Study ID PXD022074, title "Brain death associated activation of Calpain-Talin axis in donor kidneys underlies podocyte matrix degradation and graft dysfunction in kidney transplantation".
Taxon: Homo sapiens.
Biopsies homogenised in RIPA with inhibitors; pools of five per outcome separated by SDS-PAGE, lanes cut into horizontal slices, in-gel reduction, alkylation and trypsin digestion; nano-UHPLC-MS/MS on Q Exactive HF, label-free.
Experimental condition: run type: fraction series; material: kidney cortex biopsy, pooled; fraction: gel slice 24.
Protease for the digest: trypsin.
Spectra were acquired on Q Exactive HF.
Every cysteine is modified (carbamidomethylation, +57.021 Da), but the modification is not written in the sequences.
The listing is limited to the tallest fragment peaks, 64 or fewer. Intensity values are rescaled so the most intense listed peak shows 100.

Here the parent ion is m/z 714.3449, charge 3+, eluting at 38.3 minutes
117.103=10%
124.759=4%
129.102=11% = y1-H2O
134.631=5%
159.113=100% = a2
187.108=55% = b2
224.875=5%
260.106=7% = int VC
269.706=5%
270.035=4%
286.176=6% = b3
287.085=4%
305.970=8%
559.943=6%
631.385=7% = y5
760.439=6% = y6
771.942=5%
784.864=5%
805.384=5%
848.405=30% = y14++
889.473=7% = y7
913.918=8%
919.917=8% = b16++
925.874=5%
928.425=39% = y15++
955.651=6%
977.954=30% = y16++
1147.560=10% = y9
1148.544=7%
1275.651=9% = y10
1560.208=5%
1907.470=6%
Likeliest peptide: SVVCSGFEKEEEENLTRK (99%)
PTMs: only the fixed ones
Monoisotopic mass: 2140.0106 Da
Share of listed intensity explained: 75%
Backbone bonds with an ion: 9 of 17
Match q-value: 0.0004
Source protein: Cx9C motif-containing protein 4 (CMC4, P56277)
Organism: Homo sapiens